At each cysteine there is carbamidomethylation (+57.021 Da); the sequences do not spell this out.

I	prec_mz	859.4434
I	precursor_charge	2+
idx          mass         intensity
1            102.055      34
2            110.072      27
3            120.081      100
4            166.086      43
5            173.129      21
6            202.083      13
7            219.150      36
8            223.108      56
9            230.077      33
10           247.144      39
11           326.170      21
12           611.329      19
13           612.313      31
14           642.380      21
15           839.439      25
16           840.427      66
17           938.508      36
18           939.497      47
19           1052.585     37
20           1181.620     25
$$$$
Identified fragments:
- 102.055: E immonium
- 110.072: H immonium
- 120.081: F immonium
- 166.086: y1
- 202.083: int(NS)
- 219.150: a2
- 223.108: y2
- 247.144: b2
- 612.313: b5
- 840.427: b7
- 939.497: b8
- 1052.585: b9
- 1181.620: b10
Top hit: VFVEHIDVLENSLGF, firm
Formula: C80H120N18O24
Calculated mass: 1716.8723 Da
Precursor mass error: -0.0 ppm
Bond coverage: 8 of 14
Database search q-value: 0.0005
Source protein: Lipocalin/cytosolic fatty-acid binding domain-containing protein (Mup4-ps5, M0R620)
Species: Rattus norvegicus
Precursor neutral mass: 1716.872 Da
Cleavage: one end was not made by the enzyme

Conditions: Species of origin: Rattus norvegicus. The sample: method: nanoLC-MS/MS, data-dependent acquisition, label-free. Proteins were digested with trypsin.